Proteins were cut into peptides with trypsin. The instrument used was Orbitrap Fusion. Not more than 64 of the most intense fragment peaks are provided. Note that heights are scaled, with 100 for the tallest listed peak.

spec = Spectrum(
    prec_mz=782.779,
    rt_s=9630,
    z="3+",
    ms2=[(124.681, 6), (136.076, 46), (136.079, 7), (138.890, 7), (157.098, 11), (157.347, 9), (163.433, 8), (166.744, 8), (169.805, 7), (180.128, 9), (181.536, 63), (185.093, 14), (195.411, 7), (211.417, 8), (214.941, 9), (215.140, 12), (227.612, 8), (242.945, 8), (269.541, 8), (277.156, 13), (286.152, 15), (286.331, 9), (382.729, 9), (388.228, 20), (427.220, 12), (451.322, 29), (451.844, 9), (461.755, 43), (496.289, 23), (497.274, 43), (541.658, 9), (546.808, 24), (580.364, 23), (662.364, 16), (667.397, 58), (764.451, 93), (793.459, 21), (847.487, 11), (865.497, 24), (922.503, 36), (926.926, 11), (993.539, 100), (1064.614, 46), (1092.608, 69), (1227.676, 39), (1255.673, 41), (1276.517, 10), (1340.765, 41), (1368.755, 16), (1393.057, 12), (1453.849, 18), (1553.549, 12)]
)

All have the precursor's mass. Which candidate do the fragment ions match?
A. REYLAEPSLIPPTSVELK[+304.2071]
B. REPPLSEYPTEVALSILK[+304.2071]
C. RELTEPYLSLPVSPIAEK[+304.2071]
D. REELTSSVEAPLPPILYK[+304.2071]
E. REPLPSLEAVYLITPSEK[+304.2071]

Answer E: REPLPSLEAVYLITPSEK[+304.2071]. Matches among the b and y ions: 2 for A, 2 for B, 3 for C, 2 for D and 17 for E.

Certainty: secure, 99%
Peak identities: 136.076 -> imm(Y), 157.098 -> int. PS-CO, 185.093 -> int. PS, 215.140 -> int. IT, 277.156 -> int. YL, 286.152 -> b2, 382.729 -> y4++, 388.228 -> b7-H2O++, 427.220 -> int. PSLE, 451.322 -> y1, 461.755 -> b8++, 496.289 -> b4, 497.274 -> b9++, 546.808 -> b10++, 580.364 -> y2, 662.364 -> b6-H2O, 667.397 -> y3, 764.451 -> y4, 793.459 -> b7, 847.487 -> y5-H2O, 865.497 -> y5, 922.503 -> b8, 993.539 -> b9, 1064.614 -> a10, 1092.608 -> b10, 1227.676 -> a11, 1255.673 -> b11, 1340.765 -> a12, 1368.755 -> b12